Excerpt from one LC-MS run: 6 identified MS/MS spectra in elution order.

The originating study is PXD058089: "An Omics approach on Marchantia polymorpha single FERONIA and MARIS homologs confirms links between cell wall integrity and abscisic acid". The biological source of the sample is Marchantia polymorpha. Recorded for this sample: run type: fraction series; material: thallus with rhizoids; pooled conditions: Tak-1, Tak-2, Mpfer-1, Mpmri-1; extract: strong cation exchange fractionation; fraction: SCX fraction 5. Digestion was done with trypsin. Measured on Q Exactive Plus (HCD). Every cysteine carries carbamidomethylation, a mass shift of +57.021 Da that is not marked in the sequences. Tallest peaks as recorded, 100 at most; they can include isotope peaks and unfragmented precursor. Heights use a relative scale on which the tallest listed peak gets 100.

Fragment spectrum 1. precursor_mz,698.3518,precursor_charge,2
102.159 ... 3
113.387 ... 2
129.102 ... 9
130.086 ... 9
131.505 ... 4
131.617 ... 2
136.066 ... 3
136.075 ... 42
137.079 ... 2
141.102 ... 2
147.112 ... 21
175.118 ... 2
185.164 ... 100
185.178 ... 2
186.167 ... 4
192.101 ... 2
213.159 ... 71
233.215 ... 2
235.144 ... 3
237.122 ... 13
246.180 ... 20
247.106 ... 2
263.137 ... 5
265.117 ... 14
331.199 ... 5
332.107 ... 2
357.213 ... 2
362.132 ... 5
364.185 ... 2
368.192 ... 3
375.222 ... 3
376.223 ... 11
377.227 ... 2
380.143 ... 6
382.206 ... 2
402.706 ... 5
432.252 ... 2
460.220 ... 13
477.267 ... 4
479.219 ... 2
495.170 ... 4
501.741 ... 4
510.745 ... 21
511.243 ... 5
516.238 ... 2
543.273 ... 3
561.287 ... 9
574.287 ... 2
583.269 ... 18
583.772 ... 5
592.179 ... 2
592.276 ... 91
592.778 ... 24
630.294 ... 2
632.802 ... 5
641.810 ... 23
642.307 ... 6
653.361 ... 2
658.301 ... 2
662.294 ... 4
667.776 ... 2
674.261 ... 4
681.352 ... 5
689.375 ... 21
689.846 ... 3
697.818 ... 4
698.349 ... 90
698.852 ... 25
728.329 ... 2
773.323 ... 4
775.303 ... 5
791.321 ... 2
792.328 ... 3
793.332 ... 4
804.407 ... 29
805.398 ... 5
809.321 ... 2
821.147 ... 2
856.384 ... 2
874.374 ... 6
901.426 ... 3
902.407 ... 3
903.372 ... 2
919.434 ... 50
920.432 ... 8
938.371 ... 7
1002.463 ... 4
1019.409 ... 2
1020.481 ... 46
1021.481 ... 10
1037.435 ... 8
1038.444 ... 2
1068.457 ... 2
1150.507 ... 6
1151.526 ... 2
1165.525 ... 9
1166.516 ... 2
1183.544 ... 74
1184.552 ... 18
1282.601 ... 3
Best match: LVYTN(deam)DKGEEVK, 99%
Stretches of unproven order: G8-E9
Interpreted peaks:
  147.112 y1 +K
  246.180 y2 +V
  375.222 y3 +E
  561.287 y5 +GE
  689.375 y6 +K
  804.407 y7 +D
  402.706 y7++
  919.434 y8 +N(deam)
  460.220 y8++
  1020.481 y9 +T
  510.745 y9++
  1183.544 y10 +Y
  592.276 y10++
  1282.601 y11 +V
  641.810 y11++
  213.159 b2 +LV
  376.223 b3 +Y
  477.267 b4 +T
  129.102 y1-H2O
  130.086 y1-NH3
  357.213 y3-H2O
  543.273 y5-H2O
  901.426 y8-H2O
  902.407 y8-NH3
  1002.463 y9-H2O
  501.741 y9-H2O++
  1165.525 y10-H2O
  583.269 y10-H2O++
  632.802 y11-H2O++
  574.287 b5-H2O
  185.164 a2
  698.349 precursor++
  235.144 int. VY-CO
  237.122 int. YT-CO
  247.106 int. YT-H2O
  263.137 int. VY
  265.117 int. YT
  332.107 int. TN(deam)D
  362.132 int. YTN(deam)-H2O
  364.185 int. VYT
  380.143 int. YTN(deam)
  495.170 int. YTN(deam)D
  136.075 Y immonium
  137.079 Y immonium isotope
  186.167 a2 isotope
  377.227 b3 isotope
  511.243 y9++ isotope
  583.772 y10-H2O++ isotope
  592.778 y10++ isotope
  642.307 y11++ isotope
  698.852 precursor++ isotope
  920.432 y8 isotope
  1021.481 y9 isotope
  1184.552 y10 isotope

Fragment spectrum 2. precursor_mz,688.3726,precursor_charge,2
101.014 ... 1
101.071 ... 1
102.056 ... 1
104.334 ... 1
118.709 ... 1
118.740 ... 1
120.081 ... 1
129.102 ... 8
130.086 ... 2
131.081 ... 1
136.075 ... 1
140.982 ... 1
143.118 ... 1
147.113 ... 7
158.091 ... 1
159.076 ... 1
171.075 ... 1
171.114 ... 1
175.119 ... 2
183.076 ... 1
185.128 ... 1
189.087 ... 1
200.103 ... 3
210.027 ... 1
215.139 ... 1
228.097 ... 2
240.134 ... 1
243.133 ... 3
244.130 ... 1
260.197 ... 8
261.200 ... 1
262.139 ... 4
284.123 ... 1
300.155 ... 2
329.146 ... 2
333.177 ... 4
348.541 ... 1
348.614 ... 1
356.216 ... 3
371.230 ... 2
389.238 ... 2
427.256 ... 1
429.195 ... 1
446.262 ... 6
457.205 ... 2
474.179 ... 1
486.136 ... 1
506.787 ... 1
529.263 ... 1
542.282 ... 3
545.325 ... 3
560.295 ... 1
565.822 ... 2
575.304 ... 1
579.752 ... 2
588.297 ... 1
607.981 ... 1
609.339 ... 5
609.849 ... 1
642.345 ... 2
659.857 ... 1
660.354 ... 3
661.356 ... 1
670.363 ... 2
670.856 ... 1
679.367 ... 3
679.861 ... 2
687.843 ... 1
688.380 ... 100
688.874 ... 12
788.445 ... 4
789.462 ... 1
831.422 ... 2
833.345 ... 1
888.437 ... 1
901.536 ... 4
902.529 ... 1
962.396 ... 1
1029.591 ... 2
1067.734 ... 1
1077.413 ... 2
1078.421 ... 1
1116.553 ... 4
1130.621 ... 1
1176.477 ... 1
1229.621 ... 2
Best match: GTSTQIKDGVELK, 99%
Stretches of unproven order: none
Interpreted peaks:
  147.113 y1 +K
  260.197 y2 +L
  389.238 y3 +E
  545.325 y5 +GV
  660.354 y6 +D
  788.445 y7 +K
  901.536 y8 +I
  1029.591 y9 +Q
  1130.621 y10 +T
  565.822 y10++
  609.339 y11++ +S
  659.857 y12++ +T
  159.076 b2 +GT
  588.297 b6
  831.422 b8 +KD
  888.437 b9 +G
  1116.553 b11 +VE
  1229.621 b12 +L
  129.102 y1-H2O
  130.086 y1-NH3
  371.230 y3-H2O
  642.345 y6-H2O
  506.787 y9-NH3++
  228.097 b3-H2O
  329.146 b4-H2O
  457.205 b5-H2O
  131.081 a2
  679.367 precursor-H2O++
  171.075 int. TS-H2O
  189.087 int. TS
  215.139 int. EL-CO
  243.133 int. EL
  244.130 int. KD
  101.071 Q immonium
  102.056 E immonium
  261.200 y2 isotope
  661.356 y6 isotope

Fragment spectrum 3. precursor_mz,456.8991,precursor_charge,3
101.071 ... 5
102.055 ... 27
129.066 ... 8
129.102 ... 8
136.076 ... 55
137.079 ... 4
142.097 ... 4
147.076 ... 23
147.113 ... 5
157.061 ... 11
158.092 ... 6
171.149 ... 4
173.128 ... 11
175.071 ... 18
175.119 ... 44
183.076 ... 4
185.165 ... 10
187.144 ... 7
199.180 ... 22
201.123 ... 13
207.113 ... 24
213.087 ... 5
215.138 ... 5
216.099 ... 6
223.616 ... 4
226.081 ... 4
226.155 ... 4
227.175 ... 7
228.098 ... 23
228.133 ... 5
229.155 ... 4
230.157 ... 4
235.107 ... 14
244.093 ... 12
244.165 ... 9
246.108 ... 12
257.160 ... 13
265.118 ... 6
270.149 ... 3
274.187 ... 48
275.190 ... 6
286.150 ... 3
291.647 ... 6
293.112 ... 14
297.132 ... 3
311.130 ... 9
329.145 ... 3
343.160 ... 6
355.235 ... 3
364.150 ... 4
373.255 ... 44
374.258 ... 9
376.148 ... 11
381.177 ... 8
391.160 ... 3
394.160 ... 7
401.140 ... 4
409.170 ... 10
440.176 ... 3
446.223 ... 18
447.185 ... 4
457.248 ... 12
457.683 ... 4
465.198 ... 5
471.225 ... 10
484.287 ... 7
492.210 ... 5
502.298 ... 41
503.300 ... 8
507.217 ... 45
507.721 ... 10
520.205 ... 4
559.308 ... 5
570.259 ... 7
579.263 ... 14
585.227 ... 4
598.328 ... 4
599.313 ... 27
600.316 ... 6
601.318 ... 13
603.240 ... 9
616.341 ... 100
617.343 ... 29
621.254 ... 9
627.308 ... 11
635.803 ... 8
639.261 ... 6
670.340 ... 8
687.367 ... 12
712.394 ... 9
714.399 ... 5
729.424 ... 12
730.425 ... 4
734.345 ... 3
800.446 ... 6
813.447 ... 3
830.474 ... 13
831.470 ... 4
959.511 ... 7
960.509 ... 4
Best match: SSAYETLNEVVR selected as M+1, 99%
Stretches of unproven order: none
Interpreted peaks:
  175.119 y1 +R
  274.187 y2 +V
  373.255 y3 +V
  502.298 y4 +E
  616.341 y5 +N
  729.424 y6 +L
  830.474 y7 +T
  959.511 y8 +E
  175.071 b2 +SS
  246.108 b3 +A
  409.170 b4 +Y
  639.261 b6 +ET
  158.092 y1-NH3
  257.160 y2-NH3
  484.287 y4-H2O
  598.328 y5-H2O
  599.313 y5-NH3
  712.394 y6-NH3
  813.447 y7-NH3
  157.061 b2-H2O
  228.098 b3-H2O
  391.160 b4-H2O
  520.205 b5-H2O
  621.254 b6-H2O
  147.076 a2
  381.177 a4
  187.144 int. TL-CO
  207.113 int. AY-CO
  215.138 int. TL
  216.099 int. NE-CO
  226.081 int. NE-H2O
  228.133 int. LN
  235.107 int. AY
  244.093 int. NE
  265.118 int. YE-CO
  293.112 int. YE
  343.160 int. NEV
  364.150 int. AYE
  376.148 int. YET-H2O
  394.160 int. YET
  465.198 int. AYET
  102.055 E immonium
  136.076 Y immonium
  137.079 Y immonium isotope
  275.190 y2 isotope
  374.258 y3 isotope
  503.300 y4 isotope
  600.316 y5-NH3 isotope
  617.343 y5 isotope
  730.425 y6 isotope
  831.470 y7 isotope
  960.509 y8 isotope

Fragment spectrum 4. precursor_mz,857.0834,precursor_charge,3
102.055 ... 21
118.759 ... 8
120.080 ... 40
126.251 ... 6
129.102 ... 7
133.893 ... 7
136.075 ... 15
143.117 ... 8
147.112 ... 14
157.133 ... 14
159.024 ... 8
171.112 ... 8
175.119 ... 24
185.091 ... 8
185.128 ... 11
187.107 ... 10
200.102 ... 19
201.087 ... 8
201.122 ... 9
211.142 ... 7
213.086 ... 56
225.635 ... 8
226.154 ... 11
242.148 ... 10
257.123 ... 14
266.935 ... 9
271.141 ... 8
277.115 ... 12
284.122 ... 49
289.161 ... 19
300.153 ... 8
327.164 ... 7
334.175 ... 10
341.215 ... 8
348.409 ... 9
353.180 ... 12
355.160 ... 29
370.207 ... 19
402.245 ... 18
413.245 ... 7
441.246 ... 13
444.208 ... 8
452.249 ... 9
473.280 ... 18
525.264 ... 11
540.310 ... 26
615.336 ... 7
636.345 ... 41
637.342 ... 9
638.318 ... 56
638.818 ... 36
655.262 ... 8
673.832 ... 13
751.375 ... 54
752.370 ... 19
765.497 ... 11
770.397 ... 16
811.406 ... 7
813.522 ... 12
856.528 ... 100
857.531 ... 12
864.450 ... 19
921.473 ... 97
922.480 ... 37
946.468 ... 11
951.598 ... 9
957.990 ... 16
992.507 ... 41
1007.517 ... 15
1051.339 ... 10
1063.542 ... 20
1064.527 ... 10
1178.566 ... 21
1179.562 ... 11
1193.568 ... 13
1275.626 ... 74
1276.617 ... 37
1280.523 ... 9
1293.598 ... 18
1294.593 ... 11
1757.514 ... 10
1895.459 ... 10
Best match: AQGLAVN(deam)GFSFEAPDAAGLDYALNR selected as M+1, 90%
Stretches of unproven order: A1-Q2, N7-S10, F11-E12
Interpreted peaks:
  175.119 y1 +R
  289.161 y2 +N
  402.245 y3 +L
  473.280 y4 +A
  636.345 y5 +Y
  751.375 y6 +D
  864.450 y7 +L
  921.473 y8 +G
  992.507 y9 +A
  1063.542 y10 +A
  1178.566 y11 +D
  1275.626 y12 +P
  638.318 y12++
  673.832 y13++ +A
  200.102 b2 +AQ
  257.123 b3 +G
  370.207 b4 +L
  441.246 b5 +A
  540.310 b6 +V
  946.468 b10
  1293.598 b13 +FEA
  353.180 b4-NH3
  143.117 int. GL-CO
  157.133 int. LA-CO
  171.112 int. GL
  185.091 int. PD-CO
  185.128 int. LA
  201.087 int. EA
  213.086 int. PD
  242.148 int. GLA
  277.115 int. FE
  284.122 int. APD
  341.215 int. GLAV
  355.160 int. APDA
  525.264 int. PDAAGL
  102.055 E immonium
  120.080 F immonium
  136.075 Y immonium
  638.818 y12++ isotope
  922.480 y8 isotope
  1179.562 y11 isotope
  1294.593 b13 isotope

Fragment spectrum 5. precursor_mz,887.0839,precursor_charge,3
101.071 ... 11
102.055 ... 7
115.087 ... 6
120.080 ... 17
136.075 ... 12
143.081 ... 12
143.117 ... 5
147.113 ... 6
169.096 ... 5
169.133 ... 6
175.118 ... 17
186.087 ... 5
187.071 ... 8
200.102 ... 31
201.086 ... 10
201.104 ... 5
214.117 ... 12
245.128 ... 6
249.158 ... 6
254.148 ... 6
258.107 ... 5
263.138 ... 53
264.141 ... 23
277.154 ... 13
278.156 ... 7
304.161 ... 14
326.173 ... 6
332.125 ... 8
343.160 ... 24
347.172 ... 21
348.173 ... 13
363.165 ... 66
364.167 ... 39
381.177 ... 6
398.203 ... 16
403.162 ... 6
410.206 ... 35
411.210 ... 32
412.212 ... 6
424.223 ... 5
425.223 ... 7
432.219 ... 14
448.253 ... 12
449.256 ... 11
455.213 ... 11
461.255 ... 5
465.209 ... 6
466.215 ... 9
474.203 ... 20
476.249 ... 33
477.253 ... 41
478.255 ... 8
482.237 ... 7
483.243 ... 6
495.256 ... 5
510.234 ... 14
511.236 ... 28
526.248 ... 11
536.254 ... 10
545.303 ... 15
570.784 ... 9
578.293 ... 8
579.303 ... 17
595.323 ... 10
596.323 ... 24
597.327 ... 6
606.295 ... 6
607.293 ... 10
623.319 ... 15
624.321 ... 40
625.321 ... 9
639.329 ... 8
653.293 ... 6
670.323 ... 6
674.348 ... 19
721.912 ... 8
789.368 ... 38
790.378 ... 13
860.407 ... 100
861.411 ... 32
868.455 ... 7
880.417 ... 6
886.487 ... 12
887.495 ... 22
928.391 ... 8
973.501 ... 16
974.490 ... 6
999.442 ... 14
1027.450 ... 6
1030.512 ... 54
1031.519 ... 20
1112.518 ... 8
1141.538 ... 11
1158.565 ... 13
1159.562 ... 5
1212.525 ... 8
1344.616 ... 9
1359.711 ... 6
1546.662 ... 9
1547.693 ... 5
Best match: AAAEMPVEEALSDGEQGIADELQER selected as M+1, 99%
Stretches of unproven order: P6-V7, S12-D13, G14-E15
Interpreted peaks:
  175.118 y1 +R
  304.161 y2 +E
  432.219 y3 +Q
  545.303 y4 +L
  674.348 y5 +E
  789.368 y6 +D
  860.407 y7 +A
  973.501 y8 +I
  1030.512 y9 +G
  1158.565 y10 +Q
  1344.616 y12 +GE
  143.081 b2 +AA
  214.117 b3 +A
  343.160 b4 +E
  474.203 b5 +M
  670.323 b7 +PV
  928.391 b9 +EE
  999.442 b10 +A
  1112.518 b11 +L
  1141.538 y10-NH3
  570.784 y10-H2O++
  115.087 a2
  332.125 int. AEM
  403.162 int. AAEM
  455.213 int. PVEE
  526.248 int. PVEEA
  639.329 int. PVEEAL
  101.071 Q immonium
  102.055 E immonium
  790.378 y6 isotope
  861.411 y7 isotope
  1031.519 y9 isotope
  1159.562 y10 isotope

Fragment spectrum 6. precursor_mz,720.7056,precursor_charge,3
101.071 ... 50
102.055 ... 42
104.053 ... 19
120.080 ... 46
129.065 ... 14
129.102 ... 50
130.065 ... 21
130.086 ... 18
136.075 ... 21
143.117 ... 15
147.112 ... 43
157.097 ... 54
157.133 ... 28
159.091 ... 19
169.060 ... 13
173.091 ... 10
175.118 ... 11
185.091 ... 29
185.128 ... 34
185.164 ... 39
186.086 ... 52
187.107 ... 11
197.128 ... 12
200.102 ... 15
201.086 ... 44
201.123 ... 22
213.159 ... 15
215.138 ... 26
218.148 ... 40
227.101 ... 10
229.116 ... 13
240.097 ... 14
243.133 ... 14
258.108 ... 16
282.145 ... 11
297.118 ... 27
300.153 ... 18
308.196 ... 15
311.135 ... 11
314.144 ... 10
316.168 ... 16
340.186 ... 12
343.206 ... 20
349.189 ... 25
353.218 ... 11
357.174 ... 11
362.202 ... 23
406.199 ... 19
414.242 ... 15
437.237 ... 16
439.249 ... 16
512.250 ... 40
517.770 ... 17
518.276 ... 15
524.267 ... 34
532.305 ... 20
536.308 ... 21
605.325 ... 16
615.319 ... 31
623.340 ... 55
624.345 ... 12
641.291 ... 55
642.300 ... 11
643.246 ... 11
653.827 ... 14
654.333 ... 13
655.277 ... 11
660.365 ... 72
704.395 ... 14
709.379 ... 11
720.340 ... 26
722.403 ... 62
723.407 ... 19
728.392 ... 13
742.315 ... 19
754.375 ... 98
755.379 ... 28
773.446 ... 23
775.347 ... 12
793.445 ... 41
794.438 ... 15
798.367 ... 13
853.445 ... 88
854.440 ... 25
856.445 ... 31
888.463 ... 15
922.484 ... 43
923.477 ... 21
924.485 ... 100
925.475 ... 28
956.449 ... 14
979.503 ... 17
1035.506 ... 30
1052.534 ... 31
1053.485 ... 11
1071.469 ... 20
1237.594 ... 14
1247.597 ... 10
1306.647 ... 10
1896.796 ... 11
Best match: SPPLEVVAEGQQAVLEYMAK selected as M+1, 99%
Stretches of unproven order: S1-P2, L4-E5
Interpreted peaks:
  147.112 y1 +K
  218.148 y2 +A
  349.189 y3 +M
  512.250 y4 +Y
  641.291 y5 +E
  754.375 y6 +L
  853.445 y7 +V
  924.485 y8 +A
  1052.534 y9 +Q
  185.091 b2 +SP
  282.145 b3 +P
  524.267 b5 +LE
  623.340 b6 +V
  722.403 b7 +V
  793.445 b8 +A
  922.484 b9 +E
  979.503 b10 +G
  1306.647 b13 +QQA
  129.102 y1-H2O
  130.086 y1-NH3
  201.123 y2-NH3
  1035.506 y9-NH3
  517.770 y9-H2O++
  605.325 b6-H2O
  704.395 b7-H2O
  157.097 a2
  173.091 int. AE-CO
  185.164 int. VL-CO
  186.086 int. GQ
  200.102 int. QA
  201.086 int. AE
  213.159 int. VL
  215.138 int. LE-CO
  229.116 int. EV
  240.097 int. AEG-H2O
  243.133 int. LE
  258.108 int. AEG
  300.153 int. VAE
  308.196 int. PPL
  314.144 int. GQQ
  340.186 int. PLE
  357.174 int. VAEG
  406.199 int. LEY
  437.237 int. PPLE
  536.308 int. PPLEV
  101.071 Q immonium
  102.055 E immonium
  104.053 M immonium
  136.075 Y immonium
  518.276 y9-H2O++ isotope
  624.345 b6 isotope
  642.300 y5 isotope
  723.407 b7 isotope
  755.379 y6 isotope